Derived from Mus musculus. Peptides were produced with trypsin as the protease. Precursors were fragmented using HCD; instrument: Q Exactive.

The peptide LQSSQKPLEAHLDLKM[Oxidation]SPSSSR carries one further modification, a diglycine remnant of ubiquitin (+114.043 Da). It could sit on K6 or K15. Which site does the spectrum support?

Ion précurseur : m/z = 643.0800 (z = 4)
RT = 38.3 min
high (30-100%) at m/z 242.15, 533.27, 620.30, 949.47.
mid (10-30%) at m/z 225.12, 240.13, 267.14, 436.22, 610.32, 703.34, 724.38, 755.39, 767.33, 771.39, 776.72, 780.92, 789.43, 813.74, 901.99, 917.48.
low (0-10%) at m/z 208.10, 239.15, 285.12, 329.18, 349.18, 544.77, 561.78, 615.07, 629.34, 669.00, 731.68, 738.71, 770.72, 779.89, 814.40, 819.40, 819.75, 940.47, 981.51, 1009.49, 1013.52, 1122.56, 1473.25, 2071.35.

The peptide is LQSSQKPLEAHLDLK[GG]M[Oxidation]SPSSSR, with the modification on K15. Take b11^2 at 610.32, b13^2 at 724.38 and y16^2 at 949.47: this evidence fits K15 and not K6.

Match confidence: 0.99
Assigned peaks: 225.12 [b2-NH3] | 242.15 [b2] | 267.14 [y5^2] | 329.18 [b3] | 349.18 [y3] | 436.22 [y4] | 533.27 [y5] | 561.78 [y9^2] | 610.32 [b11^2] | 620.30 [y6] | 703.34 [y7-CH4SO] | 724.38 [b13^2] | 767.33 [y7] | 771.39 [y13-NH3^2] | 776.72 [y20^3] | 779.89 [y13^2] | 780.92 [b14^2] | 819.40 [y21^3] | 901.99 [b15^2] | 940.47 [y16-H2O^2] | 949.47 [y16^2] | 981.51 [y17-CH4SO^2] | 1009.49 [y8] | 1013.52 [y17^2] | 1122.56 [y9]